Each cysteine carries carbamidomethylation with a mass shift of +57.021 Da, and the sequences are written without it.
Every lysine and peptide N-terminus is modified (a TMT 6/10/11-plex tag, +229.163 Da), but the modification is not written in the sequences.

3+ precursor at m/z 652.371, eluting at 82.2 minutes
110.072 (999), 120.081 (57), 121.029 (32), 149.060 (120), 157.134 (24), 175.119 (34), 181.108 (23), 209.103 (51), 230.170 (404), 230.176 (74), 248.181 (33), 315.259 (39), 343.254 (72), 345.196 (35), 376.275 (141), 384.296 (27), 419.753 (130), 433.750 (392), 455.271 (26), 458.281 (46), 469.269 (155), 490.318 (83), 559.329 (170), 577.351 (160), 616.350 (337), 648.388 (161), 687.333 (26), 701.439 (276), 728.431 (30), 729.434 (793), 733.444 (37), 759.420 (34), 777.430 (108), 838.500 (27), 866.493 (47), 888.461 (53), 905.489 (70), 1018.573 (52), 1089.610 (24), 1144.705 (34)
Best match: ITDGLHALQEASNK, high
Elemental formula: C79[13C]8H145N21[15N]2O27; Calculated mass: 1954.0889 Da; Explained intensity: 86%; Cleavages seen: 12 of 13; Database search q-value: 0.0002; Species: Homo sapiens; Residues the ladder does not order: T2-D3
Annotated peaks: 110.072 Imm-H | 181.108 int HA-CO | 209.103 int HA | 230.170 whole tag | 315.259 a1 | 343.254 b1 | 376.275 y1 | 433.750 b6++ | 469.269 b7++ | 490.318 y2 | 559.329 b3 | 577.351 y3 | 616.350 b4 | 648.388 y4 | 701.439 a5 | 729.434 b5 | 759.420 y5-H2O | 777.430 y5 | 838.500 a6 | 866.493 b6 | 888.461 y6-NH3 | 905.489 y6 | 1018.573 y7 | 1089.610 y8

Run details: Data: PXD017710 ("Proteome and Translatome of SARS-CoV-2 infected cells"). Material from Homo sapiens was analysed. The sample: run type: fraction series; material: cells; fraction: 5. Protease: trypsin. Acquired on Q Exactive HF with HCD.